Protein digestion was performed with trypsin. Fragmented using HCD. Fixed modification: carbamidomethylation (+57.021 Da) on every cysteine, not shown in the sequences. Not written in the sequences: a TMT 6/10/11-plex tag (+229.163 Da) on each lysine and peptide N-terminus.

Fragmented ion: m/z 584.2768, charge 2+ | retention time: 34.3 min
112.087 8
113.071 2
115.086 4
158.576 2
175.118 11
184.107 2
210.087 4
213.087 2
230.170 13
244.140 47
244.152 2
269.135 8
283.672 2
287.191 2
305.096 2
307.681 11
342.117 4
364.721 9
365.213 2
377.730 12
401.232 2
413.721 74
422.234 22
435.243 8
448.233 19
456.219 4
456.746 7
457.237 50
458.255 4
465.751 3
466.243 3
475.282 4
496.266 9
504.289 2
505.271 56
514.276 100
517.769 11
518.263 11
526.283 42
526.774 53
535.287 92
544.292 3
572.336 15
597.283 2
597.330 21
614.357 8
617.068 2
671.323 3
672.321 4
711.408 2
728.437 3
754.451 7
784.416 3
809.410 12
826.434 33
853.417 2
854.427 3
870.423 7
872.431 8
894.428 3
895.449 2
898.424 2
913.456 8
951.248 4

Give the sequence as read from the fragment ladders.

Precursor (2+) at m/z 584.2768: neutral mass 1166.539 Da.

From a start of one proton (1.007), the b ions read from the N-terminal end:
b1 287.191: +286.184 = G with the terminal +229.16
b ion 401.232: +114.041 = possibly N, or G + G
b ion 458.255: +57.023 = G
b ion 614.357: +156.102 = R
b ion 711.408: +97.051 = P
b ion 826.434: +115.026 = D
From the last b ion up to MH+ less water: 323.10 = a mass that would fit C(+57.02) + Y

So far the sequence reads G{114.041}GRPD{323.10}, with masses in place of the unread parts.

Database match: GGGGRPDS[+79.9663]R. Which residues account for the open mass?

114.041 Da is GG, whose residues add up to 114.043.
323.10 Da is S[+79.9663]R, whose residues add up to 323.099.
Total: 1166.540 Da calculated, 1166.539 Da from the precursor.

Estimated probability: 99%
Annotation: R-NH3 immonium 112.087; y1+ 175.118; tag ion 230.170; y2-H3PO4+ 244.140; b1+ 287.191; b5++ 307.681; y2+ 342.117; b3+ 401.232; b7++ 413.721; b8-H3PO4++ 448.233; y4-H3PO4+ 456.219; b4+ 458.255; precursor-H3PO4++ 535.287; b5-NH3+ 597.330; b5+ 614.357; b6+ 711.408; b7-NH3+ 809.410; b7+ 826.434; b8-H3PO4+ 895.449